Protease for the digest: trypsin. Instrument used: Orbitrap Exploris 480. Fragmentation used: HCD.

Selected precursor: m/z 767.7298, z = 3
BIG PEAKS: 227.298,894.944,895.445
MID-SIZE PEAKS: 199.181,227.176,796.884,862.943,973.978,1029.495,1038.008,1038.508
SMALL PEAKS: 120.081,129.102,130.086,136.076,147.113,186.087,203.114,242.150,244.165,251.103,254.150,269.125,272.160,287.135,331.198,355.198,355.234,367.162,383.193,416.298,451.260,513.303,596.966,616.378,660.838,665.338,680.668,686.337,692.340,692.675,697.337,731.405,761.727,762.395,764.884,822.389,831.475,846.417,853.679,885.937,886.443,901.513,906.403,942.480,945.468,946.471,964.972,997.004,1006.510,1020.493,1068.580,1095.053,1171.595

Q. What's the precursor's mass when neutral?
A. The expression (m/z − 1.00728) × 3 evaluates to 2300.168 Da.

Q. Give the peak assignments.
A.
147.113: y1 +K
416.298: y3 +RL
616.378: y5 +AE
731.405: y6 +D
901.513: y8 +AV
451.260: y8++
697.337: y12++
796.884: y14++ +AQ
846.417: y15++ +V
894.944: y16++ +P
945.468: y17++ +T
973.978: y18++ +G
1038.008: y19++ +Q
692.340: y19+++
227.176: b2 +LL
355.234: b3 +Q
513.303: b5 +GT
129.102: y1-H2O
130.086: y1-NH3
665.338: y12-CH4SO++
764.884: y14-CH4SO++
862.943: y16-CH4SO++
885.937: y16-H2O++
964.972: y18-H2O++
1029.495: y19-NH3++
199.181: a2
761.727: prec-H2O+++
186.087: internal-QG
242.150: internal-LQ
269.125: internal-QGT-H2O
287.135: internal-QGT
355.198: internal-GTPV
692.675: y19+++ isotope
886.443: y16-H2O++ isotope
895.445: y16++ isotope
1038.508: y19++ isotope

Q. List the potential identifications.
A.
- LLQGTPVAQM[Oxidation]TEDAVDAERLK	almost certain